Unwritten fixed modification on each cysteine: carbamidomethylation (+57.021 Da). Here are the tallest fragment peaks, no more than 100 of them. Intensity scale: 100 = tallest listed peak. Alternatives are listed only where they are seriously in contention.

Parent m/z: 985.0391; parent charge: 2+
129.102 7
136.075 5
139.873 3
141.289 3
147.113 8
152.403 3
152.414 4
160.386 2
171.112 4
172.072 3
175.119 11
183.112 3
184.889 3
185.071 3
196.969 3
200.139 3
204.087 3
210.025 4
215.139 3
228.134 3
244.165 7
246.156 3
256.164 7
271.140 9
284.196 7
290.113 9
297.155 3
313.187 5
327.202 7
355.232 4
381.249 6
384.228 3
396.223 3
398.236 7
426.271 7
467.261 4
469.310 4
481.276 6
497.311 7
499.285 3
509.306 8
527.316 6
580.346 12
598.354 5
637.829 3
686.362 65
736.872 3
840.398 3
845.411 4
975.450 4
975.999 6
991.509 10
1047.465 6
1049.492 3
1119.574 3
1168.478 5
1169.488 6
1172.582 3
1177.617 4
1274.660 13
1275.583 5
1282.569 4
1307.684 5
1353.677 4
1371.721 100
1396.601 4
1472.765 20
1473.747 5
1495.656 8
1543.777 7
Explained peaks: {"y1+": 175.119, "y2+": 246.156, "y11+": 991.509, "y13+": 1177.617, "y14+": 1274.660, "y14++": 637.829, "y15+": 1371.721, "y15++": 686.362, "y16+": 1472.765, "y17+": 1543.777, "b2+": 171.112, "b3+": 284.196, "b4+": 355.232, "b5+": 426.271, "b6+": 497.311, "b7+": 598.354, "b7-H2O+": 580.346, "a6+": 469.310, "int ALA": 256.164, "int ALAA": 327.202}
Rank 1: VALAAATPPSVGSAAATSSLAR
Confidence: high
Could also be: n/a
PTMs: none; Theoretical neutral mass: 1968.0640 Da; Cleavages seen: 11 of 21; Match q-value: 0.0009; Precursor neutral mass: 1968.064 Da

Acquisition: This one is from Marchantia polymorpha. Conditions of this sample: run type: fraction series; material: thallus with rhizoids; pooled conditions: Tak-1, Tak-2, Mpfer-1, Mpmri-1; extract: strong cation exchange fractionation; fraction: SCX fraction 5. Protease: trypsin. Instrument: Q Exactive Plus, HCD.